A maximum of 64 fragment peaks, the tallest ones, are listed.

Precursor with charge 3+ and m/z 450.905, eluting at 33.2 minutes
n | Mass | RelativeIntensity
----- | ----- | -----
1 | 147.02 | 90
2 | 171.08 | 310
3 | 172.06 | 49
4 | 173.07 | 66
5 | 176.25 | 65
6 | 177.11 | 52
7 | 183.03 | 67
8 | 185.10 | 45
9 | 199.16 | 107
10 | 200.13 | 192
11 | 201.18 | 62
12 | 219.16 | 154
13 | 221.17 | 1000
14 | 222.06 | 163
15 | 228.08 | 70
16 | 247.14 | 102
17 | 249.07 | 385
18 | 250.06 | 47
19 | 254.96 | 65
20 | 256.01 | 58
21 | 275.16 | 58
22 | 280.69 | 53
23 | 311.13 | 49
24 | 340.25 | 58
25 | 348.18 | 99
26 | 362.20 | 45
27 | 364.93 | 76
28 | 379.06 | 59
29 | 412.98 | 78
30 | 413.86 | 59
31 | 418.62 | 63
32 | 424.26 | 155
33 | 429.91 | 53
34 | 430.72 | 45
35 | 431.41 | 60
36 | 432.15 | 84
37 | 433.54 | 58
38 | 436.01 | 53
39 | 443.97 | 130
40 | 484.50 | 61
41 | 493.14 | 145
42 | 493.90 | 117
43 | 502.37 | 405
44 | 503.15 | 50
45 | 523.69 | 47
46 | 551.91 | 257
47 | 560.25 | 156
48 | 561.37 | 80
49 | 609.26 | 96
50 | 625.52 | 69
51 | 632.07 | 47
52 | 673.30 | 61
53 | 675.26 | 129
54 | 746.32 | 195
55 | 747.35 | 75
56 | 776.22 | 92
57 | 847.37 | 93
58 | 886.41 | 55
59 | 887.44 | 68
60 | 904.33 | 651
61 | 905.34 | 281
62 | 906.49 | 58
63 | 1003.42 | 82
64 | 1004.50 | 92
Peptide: TFVVGTADERQK
ID confidence: 99%
PTMs: none
Molecular formula: C58H95N17O20
Protein match: Creatinase (HMPREF0389_01538, D6GTU9)
Organism: Filifactor alocis
Neutral mass: 1349.693 Da
What each peak is: 147.02 y1+, 221.17 a2+, 249.07 b2+, 275.16 y2+, 280.69 y4++, 348.18 b3+, 424.26 y7++, 502.37 y9++, 551.91 y10++, 560.25 y4+, 625.52 y11++, 675.26 y5+, 746.32 y6+, 747.35 y6+ isotope, 847.37 y7+, 886.41 y8-H2O+, 904.33 y8+, 905.34 y8+ isotope, 1003.42 y9+

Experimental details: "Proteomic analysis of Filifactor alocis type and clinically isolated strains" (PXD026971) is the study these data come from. The sample originates from Filifactor alocis. The digest was prepared with trypsin. Acquisition details: instrument Orbitrap Fusion, fragmentation HCD. Fragment tolerance: 0.5 m/z.